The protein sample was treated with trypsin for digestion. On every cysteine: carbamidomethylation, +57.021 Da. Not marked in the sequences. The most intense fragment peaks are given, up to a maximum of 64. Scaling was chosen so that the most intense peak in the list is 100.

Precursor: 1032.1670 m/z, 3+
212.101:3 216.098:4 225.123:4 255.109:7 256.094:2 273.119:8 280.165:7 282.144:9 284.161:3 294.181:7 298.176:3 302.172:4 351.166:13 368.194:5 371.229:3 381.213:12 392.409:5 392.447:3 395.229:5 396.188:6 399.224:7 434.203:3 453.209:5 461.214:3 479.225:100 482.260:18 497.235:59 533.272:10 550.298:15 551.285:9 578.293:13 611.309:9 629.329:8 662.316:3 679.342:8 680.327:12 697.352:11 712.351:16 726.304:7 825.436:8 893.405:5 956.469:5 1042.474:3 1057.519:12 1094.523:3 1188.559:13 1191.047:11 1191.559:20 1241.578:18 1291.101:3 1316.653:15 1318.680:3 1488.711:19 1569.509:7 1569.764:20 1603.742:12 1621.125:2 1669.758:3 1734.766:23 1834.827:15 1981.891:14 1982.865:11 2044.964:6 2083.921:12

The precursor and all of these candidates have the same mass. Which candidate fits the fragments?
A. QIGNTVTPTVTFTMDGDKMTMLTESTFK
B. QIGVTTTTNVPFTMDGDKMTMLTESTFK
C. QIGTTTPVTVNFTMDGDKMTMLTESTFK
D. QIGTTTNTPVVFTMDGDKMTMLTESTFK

The answer is A. A count of matched b and y ions gives 19 for A, 14 for B, 14 for C and 14 for D.

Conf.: secure, 99%
Annotated peaks: 497.235 = b(5)-17; 1734.766 = y(15); 1191.559 = y(21)(2+) 13C; 1488.711 = y(13); 482.260 = y(4); 1241.578 = y(22)(2+); 712.351 = y(6); 1316.653 = y(11); 1188.559 = y(10); 1057.519 = y(9); 2083.921 = y(18); 1603.742 = y(14); 1982.865 = y(17); 1191.047 = y(21)(2+); 697.352 = b(7)-17; 282.144 = b(3)-17; 611.309 = y(5); 273.119 = int(GNT); 825.436 = y(7); 399.224 = int(TVTP); 294.181 = y(2); 255.109 = int(GNT-18); 280.165 = int(VTP-18); 396.188 = b(4)-17; 395.229 = y(3); 956.469 = y(8); 216.098 = int(NT); 302.172 = int(TVT); 225.123 = b(2)-17; 298.176 = int(VTP); 1291.101 = y(23)(2+); 1042.474 = y(18)(2+); 284.161 = int(TVT-18)